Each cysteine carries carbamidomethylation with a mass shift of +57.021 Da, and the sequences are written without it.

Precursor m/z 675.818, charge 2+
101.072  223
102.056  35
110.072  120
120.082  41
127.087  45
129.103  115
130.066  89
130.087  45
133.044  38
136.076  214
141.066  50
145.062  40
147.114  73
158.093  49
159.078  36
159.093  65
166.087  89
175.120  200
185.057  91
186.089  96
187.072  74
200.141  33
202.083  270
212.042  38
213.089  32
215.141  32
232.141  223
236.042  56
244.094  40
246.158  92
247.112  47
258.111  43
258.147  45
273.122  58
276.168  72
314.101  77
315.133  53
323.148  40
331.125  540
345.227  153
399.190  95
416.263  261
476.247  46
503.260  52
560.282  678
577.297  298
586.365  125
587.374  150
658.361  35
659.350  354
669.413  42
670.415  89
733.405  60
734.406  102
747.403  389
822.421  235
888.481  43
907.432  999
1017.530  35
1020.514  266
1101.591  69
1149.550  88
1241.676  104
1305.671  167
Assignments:
y1 +R	175.120
y2 +T	276.168
y4 +AE	476.247
y5 +T	577.297
y7 +GI	747.403
y8 +C	907.432
y9 +I	1020.514
y10 +E	1149.550
b2 +SN	202.083
b3 +E	331.125
y1-NH3	158.093
b2-NH3	185.057
b3-NH3	314.101
imm. E	102.056
imm. C(cam)	133.044
Peptide: SNEICGITAETR
Estimated probability: 99%
Chemical formula: C53H91N17O22S
Theoretical neutral mass: 1349.6245 Da
Share of listed intensity explained: 40%
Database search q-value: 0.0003
Precursor neutral mass: 1349.621 Da
Residues the ladder does not order: S1-N2, G6-I7, A9-E10

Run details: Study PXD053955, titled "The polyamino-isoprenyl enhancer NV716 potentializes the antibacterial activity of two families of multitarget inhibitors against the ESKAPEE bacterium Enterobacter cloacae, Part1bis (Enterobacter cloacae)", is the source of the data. organism=Enterobacter cloacae. Recorded for this sample: strain: ATCC 23355; material: cell lysate; extract: streptavidin enrichment of click-labelled proteins. Protein digestion was performed with trypsin. The mass spectrometer used for acquisition was Q Exactive Plus. The peak lists were processed by MaxQuant, which moves fragments of known charge to their 1+ m/z.